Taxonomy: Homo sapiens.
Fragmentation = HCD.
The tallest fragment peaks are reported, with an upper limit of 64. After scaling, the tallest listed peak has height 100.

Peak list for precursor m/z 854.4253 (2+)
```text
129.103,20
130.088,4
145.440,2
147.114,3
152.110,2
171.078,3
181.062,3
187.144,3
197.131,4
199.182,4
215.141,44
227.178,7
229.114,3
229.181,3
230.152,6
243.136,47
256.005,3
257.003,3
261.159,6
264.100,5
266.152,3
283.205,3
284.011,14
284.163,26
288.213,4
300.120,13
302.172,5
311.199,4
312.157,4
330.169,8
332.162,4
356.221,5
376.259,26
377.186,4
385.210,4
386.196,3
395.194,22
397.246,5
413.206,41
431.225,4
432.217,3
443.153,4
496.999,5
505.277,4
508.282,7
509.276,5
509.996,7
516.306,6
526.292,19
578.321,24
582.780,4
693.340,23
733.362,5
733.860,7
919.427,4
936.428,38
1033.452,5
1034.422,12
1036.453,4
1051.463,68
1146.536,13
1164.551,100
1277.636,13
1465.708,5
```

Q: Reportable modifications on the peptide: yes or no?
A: The answer is no.

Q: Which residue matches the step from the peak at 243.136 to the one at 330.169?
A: The spacing comes out at 87.033. That corresponds to serine (S), residue mass 87.032.

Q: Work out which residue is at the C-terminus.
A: Lysine, K.

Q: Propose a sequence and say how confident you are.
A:
- LESTILDNEDSDTKK (high)

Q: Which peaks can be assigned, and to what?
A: 129.10 y1-H2O+; 130.09 y1-NH3+; 147.11 y1+; 199.18 IL-CO internal; 215.14 a2+; 227.18 IL internal; 230.15 TK internal; 243.14 b2+; 302.17 a3+; 312.16 b3-H2O+; 330.17 b3+; 376.26 y3+; 413.21 b4-H2O+; 526.29 b5-H2O+; 578.32 y5+; 582.78 y10++; 693.34 y6+; 733.36 y13++; 733.86 y13++ M+1; 936.43 y8+; 1033.45 y9-H2O+; 1051.46 y9+; 1146.54 y10-H2O+; 1164.55 y10+; 1277.64 y11+; 1465.71 y13+

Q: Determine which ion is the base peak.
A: Identity of m/z 1164.551: y10+ - the last 10 residues (LDNEDSDTKK), charge 1+.